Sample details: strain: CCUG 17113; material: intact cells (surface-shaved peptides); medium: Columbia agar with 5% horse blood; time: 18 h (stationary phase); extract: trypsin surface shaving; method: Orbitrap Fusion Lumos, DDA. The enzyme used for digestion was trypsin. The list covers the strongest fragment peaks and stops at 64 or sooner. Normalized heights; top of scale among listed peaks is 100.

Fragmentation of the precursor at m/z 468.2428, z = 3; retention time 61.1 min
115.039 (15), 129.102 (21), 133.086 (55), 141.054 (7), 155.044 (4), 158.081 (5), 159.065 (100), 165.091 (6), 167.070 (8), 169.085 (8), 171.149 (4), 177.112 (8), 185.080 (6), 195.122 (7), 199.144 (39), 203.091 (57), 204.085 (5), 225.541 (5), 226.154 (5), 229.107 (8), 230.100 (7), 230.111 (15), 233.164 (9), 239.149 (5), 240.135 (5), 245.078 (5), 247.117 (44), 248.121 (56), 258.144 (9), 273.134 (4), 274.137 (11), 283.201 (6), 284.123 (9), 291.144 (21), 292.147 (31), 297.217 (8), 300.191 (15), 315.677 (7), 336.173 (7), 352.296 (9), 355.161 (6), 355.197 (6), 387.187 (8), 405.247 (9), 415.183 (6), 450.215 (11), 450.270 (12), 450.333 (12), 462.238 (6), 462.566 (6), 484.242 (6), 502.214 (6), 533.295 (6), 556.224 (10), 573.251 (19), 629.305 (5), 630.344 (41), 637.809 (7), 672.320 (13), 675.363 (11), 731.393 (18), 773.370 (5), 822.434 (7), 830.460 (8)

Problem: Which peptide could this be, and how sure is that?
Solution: KEDEAVTPKEEK 0.90

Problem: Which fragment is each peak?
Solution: y5 at 630.344 | y1-H2O at 129.102 | b5 at 573.251 | y6 at 731.393 | b6 at 672.320 | b5-NH3 at 556.224 | b2 at 258.144 | y7 at 830.460 | b7²⁺ at 387.187 | y11²⁺ at 637.809 | y5²⁺ at 315.677 | b4 at 502.214 | b3-H2O at 355.161 | PKE internal at 355.197 | precursor-NH3³⁺ at 462.566 | precursor-H2O³⁺ at 462.238 | PKEE internal at 484.242 | y4 at 533.295 | DEAV internal at 415.183 | b7 at 773.370 | b2-H2O at 240.135

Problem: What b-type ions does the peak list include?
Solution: b2, b4, b5, b6 and b7.

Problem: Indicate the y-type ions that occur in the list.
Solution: y4, y5, y6, y7 and y11.

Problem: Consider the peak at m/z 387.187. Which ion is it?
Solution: m/z 387.187 = b7²⁺; the first 7 residues (KEDEAVT), charge 2+.

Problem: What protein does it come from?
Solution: Beta-galactosidase (lacZ, A0A4J2FXI8), residues 97 to 108; it is shared, with other genes numbering 8.